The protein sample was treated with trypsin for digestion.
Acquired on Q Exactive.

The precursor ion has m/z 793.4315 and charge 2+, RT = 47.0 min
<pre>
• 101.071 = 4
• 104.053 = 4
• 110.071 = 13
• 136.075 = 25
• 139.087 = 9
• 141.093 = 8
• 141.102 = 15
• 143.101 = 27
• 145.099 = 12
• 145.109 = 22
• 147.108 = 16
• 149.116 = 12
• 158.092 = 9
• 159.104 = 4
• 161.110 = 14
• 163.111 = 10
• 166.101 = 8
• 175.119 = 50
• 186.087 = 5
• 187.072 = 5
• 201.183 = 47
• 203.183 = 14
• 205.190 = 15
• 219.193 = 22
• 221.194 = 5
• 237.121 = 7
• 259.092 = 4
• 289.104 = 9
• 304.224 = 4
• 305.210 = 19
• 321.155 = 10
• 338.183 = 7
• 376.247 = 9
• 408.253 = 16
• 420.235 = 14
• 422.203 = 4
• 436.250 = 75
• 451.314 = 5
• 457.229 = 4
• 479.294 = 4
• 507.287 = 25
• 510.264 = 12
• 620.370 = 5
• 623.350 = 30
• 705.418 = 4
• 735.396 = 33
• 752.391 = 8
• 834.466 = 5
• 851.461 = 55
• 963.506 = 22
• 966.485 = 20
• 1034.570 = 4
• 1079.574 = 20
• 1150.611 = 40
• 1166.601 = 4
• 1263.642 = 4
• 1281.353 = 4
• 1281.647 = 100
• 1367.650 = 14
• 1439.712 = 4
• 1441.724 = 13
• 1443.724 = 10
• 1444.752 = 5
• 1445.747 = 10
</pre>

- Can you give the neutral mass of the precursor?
  Mass (neutral) 1584.848 Da, computed as (m/z − 1.00728) × 2.

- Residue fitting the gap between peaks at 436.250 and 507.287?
  The peaks are 71.037 apart, matching alanine (A) with residue mass 71.037.

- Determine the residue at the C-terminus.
  Arginine (R).

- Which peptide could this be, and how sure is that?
  [iTRAQ8plex]-MALDVEIATYR (0.99)

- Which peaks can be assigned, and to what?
  y1 175.12, y2 338.18, y4 510.26, y5 623.35, y6 752.39, y7 851.46, y8 966.49, y9 1079.57, y10 1150.61, b1 436.25, b2 507.29, b3 620.37, b4 735.40, b5 834.47, b6 963.51, y1-NH3 158.09, y2-NH3 321.16, y3-NH3 422.20, a1 408.25, a2 479.29, LDVE internal 457.23, imm M 104.05, imm Y 136.08, cleaved tag 305.21

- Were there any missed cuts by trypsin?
  Missed cleavages: none.

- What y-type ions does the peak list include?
  y1, y2, y4, y5, y6, y7, y8, y9 and y10.

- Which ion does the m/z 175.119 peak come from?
  The annotation at m/z 175.119 is y1, which stands for the last residue (R), charge 1+.